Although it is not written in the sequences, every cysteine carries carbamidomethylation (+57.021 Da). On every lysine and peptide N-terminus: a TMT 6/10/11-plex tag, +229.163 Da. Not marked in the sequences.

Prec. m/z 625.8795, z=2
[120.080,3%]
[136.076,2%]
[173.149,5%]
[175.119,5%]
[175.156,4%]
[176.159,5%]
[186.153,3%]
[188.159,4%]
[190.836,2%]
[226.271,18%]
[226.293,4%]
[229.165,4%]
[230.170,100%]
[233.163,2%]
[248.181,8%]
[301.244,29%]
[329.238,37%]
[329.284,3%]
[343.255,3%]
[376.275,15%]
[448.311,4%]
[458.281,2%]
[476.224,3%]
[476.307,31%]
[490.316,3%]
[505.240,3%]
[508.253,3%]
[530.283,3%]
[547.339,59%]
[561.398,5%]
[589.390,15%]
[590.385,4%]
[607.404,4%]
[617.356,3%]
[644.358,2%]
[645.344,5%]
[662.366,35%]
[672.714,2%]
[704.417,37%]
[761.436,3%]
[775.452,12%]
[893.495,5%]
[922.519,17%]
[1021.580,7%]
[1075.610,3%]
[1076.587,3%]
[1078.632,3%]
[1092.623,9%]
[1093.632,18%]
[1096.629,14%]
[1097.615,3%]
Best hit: VFLN[Deamidated]GNK, probability 99%
Matched intensity: 72%; Bond coverage: 6 of 6; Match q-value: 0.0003; Precursor neutral mass: 1249.744 Da; Stretches of unproven order: none
Fragment annotation: {"120.080": "imm. F", "230.170": "cleaved tag", "301.244": "a1", "329.238": "b1", "376.275": "y1", "448.311": "a2", "476.307": "b2", "490.316": "y2", "547.339": "y3", "561.398": "a3", "589.390": "b3", "644.358": "y4-H2O", "645.344": "y4-NH3", "662.366": "y4", "704.417": "b4", "761.436": "b5", "775.452": "y5", "922.519": "y6"}

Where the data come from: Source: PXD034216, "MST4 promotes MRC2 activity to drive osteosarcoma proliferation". The sample was sourced from Homo sapiens. The sample: strain: SaOS-2; material: osteosarcoma cells; tmt mix: MST4 overexpression and empty vector control, three replicates each. The peptides result from digestion with trypsin. Tandem mass spectra were obtained on Orbitrap Fusion by means of HCD fragmentation.